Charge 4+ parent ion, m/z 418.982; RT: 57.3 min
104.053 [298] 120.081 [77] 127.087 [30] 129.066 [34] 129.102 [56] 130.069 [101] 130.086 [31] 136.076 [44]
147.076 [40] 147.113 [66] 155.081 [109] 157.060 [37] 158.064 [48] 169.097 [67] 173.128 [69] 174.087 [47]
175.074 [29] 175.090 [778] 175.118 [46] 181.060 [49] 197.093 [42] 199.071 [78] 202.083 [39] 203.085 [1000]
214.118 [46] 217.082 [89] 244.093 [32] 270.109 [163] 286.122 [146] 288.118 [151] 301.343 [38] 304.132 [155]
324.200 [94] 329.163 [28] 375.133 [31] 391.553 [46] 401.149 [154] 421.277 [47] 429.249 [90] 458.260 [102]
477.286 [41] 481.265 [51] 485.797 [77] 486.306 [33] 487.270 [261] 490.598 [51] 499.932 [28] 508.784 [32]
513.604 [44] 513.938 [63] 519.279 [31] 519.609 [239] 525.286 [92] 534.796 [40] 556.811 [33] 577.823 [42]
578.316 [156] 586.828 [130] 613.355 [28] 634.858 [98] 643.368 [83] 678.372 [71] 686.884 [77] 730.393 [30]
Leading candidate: VNSSLSDELRRLQR - very strong
Formula: C68H121N25O24
Calculated monoisotopic mass: 1671.9016 Da
Intensity explained: 26%
Bonds covered: 8 of 13
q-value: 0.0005
Source protein: ARF GTPase-activating protein GIT1 (Git1, Q68FF6)
Neutral mass: 1671.899 Da
Residues the ladder does not order: S6-D7, L9-Q13
Peaks accounted for:
104.053 [298](unassigned) 120.081 [77](unassigned) 127.087 [30](unassigned) 129.066 [34](unassigned) 129.102 [56](unassigned) 130.069 [101](unassigned) 130.086 [31](unassigned) 136.076 [44](unassigned)
147.076 [40](unassigned) 147.113 [66](unassigned) 155.081 [109](unassigned) 157.060 [37](unassigned) 158.064 [48](unassigned) 169.097 [67](unassigned) 173.128 [69](unassigned) 174.087 [47](unassigned)
175.074 [29](unassigned) 175.090 [778](unassigned) 175.118 [46](y1) 181.060 [49](unassigned) 197.093 [42](b2-NH3) 199.071 [78](unassigned) 202.083 [39](unassigned) 203.085 [1000](unassigned)
214.118 [46](b2) 217.082 [89](unassigned) 244.093 [32](unassigned) 270.109 [163](unassigned) 286.122 [146](unassigned) 288.118 [151](unassigned) 301.343 [38](unassigned) 304.132 [155](unassigned)
324.200 [94](y7^3) 329.163 [28](unassigned) 375.133 [31](unassigned) 391.553 [46](y9^3) 401.149 [154](unassigned) 421.277 [47](y6^2) 429.249 [90](y10^3) 458.260 [102](y11^3)
477.286 [41](y7-NH3^2) 481.265 [51](unassigned) 485.797 [77](y7^2) 486.306 [33](unassigned) 487.270 [261](y12^3) 490.598 [51](unassigned) 499.932 [28](unassigned) 508.784 [32](unassigned)
513.604 [44](unassigned) 513.938 [63](unassigned) 519.279 [31](unassigned) 519.609 [239](unassigned) 525.286 [92](y13^3) 534.796 [40](y8-NH3^2) 556.811 [33](unassigned) 577.823 [42](y9-H2O^2)
578.316 [156](y9-NH3^2) 586.828 [130](y9^2) 613.355 [28](unassigned) 634.858 [98](y10-NH3^2) 643.368 [83](y10^2) 678.372 [71](y11-NH3^2) 686.884 [77](y11^2) 730.393 [30](unassigned)

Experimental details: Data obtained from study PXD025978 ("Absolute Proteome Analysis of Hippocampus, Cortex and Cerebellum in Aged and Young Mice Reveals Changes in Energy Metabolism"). Biological source: Mus musculus. Conditions of this sample: strain: C57BL/10J; extract: SDS lysate, MED FASP LysC and trypsin digest. Enzymatic digestion was performed using trypsin. Instrument: Q Exactive HF; fragmentation: HCD.